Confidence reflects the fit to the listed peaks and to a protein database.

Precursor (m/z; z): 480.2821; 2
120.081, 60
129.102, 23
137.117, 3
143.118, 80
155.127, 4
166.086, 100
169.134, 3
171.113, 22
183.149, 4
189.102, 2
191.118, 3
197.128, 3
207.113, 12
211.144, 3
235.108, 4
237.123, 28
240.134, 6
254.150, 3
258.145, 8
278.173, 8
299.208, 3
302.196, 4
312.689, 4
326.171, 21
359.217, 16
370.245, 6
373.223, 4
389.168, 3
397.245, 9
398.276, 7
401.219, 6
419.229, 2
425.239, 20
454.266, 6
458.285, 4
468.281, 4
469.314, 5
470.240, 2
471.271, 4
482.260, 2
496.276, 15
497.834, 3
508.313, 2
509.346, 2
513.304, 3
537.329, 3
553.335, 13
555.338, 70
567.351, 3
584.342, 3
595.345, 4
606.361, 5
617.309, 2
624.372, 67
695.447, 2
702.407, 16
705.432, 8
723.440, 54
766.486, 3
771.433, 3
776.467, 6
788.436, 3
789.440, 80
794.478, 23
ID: GLKPLDVAF
P(correct): 99%
Modifications: none
Error: +0.9 ppm
Backbone bonds with an ion: 6 of 8
Ions assigned:
120.081, 60 Imm-F
129.102, 23 ?
137.117, 3 ?
143.118, 80 a2
155.127, 4 ?
166.086, 100 y1
169.134, 3 ?
171.113, 22 b2
183.149, 4 internal PL-CO
189.102, 2 ?
191.118, 3 ?
197.128, 3 ?
207.113, 12 ?
211.144, 3 internal PL
235.108, 4 ?
237.123, 28 y2
240.134, 6 ?
254.150, 3 ?
258.145, 8 ?
278.173, 8 ?
299.208, 3 b3
302.196, 4 ?
312.689, 4 b6^2
326.171, 21 internal PLD
359.217, 16 ?
370.245, 6 ?
373.223, 4 ?
389.168, 3 ?
397.245, 9 ?
398.276, 7 ?
401.219, 6 ?
419.229, 2 ?
425.239, 20 internal PLDV
454.266, 6 internal KPLD
458.285, 4 ?
468.281, 4 ?
469.314, 5 ?
470.240, 2 ?
471.271, 4 ?
482.260, 2 ?
496.276, 15 internal PLDVA
497.834, 3 ?
508.313, 2 ?
509.346, 2 b5
513.304, 3 ?
537.329, 3 ?
553.335, 13 ?
555.338, 70 ?
567.351, 3 ?
584.342, 3 ?
595.345, 4 ?
606.361, 5 b6-H2O
617.309, 2 ?
624.372, 67 b6
695.447, 2 a7
702.407, 16 ?
705.432, 8 b7-H2O
723.440, 54 b7
766.486, 3 a8
771.433, 3 y7-H2O
776.467, 6 b8-H2O
788.436, 3 ?
789.440, 80 ?
794.478, 23 b8

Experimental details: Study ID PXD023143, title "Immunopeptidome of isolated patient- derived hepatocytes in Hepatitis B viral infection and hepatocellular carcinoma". In terms of species, the sample is from Homo sapiens. Sample details: extract: HLA-I bound peptides (immunoprecipitation). The peptides under study were measured in the absence of a protease digestion step. Fragment spectra were generated by HCD and measured on Orbitrap Fusion Lumos.